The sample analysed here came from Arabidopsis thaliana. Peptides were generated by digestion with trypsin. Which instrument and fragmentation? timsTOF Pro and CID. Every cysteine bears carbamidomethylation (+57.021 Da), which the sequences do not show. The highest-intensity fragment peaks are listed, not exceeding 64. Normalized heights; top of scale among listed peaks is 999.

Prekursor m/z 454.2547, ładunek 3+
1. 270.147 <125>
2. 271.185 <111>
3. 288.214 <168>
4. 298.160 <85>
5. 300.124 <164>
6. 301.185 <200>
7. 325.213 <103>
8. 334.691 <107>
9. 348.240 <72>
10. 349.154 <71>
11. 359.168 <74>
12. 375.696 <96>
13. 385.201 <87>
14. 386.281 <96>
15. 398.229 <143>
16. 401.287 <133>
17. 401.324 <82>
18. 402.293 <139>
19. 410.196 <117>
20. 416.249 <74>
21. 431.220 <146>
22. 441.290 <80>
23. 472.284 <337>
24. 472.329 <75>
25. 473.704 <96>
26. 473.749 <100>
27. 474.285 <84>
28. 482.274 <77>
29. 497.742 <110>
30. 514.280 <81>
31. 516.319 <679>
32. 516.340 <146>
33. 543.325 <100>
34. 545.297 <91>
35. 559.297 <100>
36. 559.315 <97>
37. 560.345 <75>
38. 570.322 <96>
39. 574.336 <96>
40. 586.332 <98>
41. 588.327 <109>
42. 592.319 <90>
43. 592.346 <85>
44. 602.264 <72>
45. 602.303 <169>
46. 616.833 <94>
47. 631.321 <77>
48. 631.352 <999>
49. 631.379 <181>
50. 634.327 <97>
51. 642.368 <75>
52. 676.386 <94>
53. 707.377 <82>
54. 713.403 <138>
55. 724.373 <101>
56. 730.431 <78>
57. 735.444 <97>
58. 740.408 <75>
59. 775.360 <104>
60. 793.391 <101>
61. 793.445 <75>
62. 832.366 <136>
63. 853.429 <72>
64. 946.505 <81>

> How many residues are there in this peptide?
The peptide is 12 residues long.

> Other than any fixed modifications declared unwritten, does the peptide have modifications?
None to report.

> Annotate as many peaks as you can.
401.29 y3 +LLR, 516.32 y4 +D, 946.51 y8, 473.75 y8^2, 588.33 y10^2 +TK, 616.83 y11^2 +G, 631.35 b6, 270.15 b3-17, 713.40 b7-17

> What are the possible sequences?
KGTKSEVDDLLR (prob. 99%)

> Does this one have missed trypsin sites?
The chain stayed uncut after K1 and K4, which makes 2.

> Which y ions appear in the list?
y3, y4, y8, y10 and y11.

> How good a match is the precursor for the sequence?
Calculation gives m/z 454.2525, hence an error of +4.8 ppm.

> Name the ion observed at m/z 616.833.
m/z 616.833 is identified as y11^2, representing the last 11 residues (GTKSEVDDLLR), charge 2+.